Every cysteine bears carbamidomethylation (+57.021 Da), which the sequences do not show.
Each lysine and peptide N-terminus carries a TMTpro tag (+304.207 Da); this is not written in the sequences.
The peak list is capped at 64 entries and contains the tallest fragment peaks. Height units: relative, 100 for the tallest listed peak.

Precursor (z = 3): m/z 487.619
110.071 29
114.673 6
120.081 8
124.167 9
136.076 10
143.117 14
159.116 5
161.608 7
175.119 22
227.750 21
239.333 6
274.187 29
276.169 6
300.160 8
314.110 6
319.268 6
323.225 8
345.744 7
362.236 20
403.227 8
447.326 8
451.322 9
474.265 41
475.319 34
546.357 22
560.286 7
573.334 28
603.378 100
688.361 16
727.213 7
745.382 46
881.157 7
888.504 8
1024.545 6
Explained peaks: b4 at 603.378; y7 at 745.382; y4 at 474.265; b2 at 475.319; y2 at 274.187; y5 at 573.334; b3 at 546.357; y1 at 175.119; b1 at 362.236; y6 at 688.361; b7 at 888.504; a2 at 447.326; y3 at 403.227
Suggested sequence: GLAGLGDVAEVR
Match probability: 0.99
Runners-up: none
Modifications: only the fixed ones
Calculated mass: 1459.8319 Da
Backbone bonds with an ion: 11 of 11
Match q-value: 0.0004
Protein match: Glycogen phosphorylase, brain form (PYGB, P11216)
Location: 18-29
Organism: Homo sapiens
Precursor neutral mass: 1459.835 Da
Order taken from the database: none

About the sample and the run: Source organism: Homo sapiens. Sample conditions: material: cells. Digestion protease: trypsin. Precursor fragmentation: HCD.